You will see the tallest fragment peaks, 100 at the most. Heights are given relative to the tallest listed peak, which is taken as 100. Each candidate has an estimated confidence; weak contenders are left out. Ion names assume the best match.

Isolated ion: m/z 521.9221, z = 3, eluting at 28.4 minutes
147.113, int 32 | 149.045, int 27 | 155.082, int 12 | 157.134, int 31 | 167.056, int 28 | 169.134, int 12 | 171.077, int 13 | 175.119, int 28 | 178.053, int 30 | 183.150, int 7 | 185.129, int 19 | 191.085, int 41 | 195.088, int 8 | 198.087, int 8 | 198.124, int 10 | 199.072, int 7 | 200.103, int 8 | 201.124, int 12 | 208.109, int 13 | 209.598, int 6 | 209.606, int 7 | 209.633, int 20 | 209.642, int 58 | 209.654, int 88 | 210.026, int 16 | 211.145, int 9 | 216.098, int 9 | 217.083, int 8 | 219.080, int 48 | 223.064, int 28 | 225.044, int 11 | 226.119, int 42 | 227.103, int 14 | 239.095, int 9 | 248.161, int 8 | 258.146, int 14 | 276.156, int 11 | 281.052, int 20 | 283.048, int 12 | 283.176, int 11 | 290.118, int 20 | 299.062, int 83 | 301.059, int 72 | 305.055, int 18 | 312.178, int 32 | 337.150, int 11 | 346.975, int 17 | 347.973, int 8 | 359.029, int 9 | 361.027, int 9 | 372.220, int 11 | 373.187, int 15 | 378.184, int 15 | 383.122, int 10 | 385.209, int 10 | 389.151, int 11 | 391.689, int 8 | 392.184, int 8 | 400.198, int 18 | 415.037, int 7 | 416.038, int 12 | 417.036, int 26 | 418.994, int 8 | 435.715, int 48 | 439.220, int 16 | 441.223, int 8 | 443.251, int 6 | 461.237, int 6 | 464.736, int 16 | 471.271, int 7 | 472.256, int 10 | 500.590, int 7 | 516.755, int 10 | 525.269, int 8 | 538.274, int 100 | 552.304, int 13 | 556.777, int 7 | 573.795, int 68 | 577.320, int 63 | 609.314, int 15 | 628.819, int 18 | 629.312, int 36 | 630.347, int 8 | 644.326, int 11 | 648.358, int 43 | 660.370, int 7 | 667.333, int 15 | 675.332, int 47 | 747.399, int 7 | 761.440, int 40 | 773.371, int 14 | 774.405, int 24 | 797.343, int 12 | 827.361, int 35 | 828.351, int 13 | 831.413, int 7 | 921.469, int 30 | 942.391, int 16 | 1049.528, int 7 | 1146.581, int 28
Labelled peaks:
155.08,b(2)-CH4SO
175.12,y(1)
191.09,a(2)
219.08,b(2)
226.12,b(3)-CH4SO
290.12,b(3)
312.18,y(2)
373.19,internal PQF
441.22,y(3)
461.24,y(7)^2
472.26,internal PQFV
500.59,prec-CH4SO^3
516.76,y(8)-NH3^2
525.27,y(8)^2
538.27,y(4)
573.80,y(9)^2
609.31,internal PQFVH
628.82,y(10)-H2O^2
629.31,y(10)-NH3^2
675.33,y(5)
774.41,y(6)
921.47,y(7)
1049.53,y(8)
1146.58,y(9)
Proposed peptide: M[Oxidation]AAQPQFVHPEHR (99%)
PTMs: oxidation on M1 | Calculated mass: 1562.7412 Da | Mass error: +2.1 ppm | Intensity explained: 32% | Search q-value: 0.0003 | Neutral mass: 1562.744 Da | Cleavage: one end was not made by the enzyme | Order not shown by the fragments: M1-A2

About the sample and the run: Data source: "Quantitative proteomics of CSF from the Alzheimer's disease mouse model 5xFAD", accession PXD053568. The biological material was derived from Mus musculus. The protein sample was treated with trypsin for digestion. For these measurements the instrument was Q Exactive HF and fragmentation was done by HCD.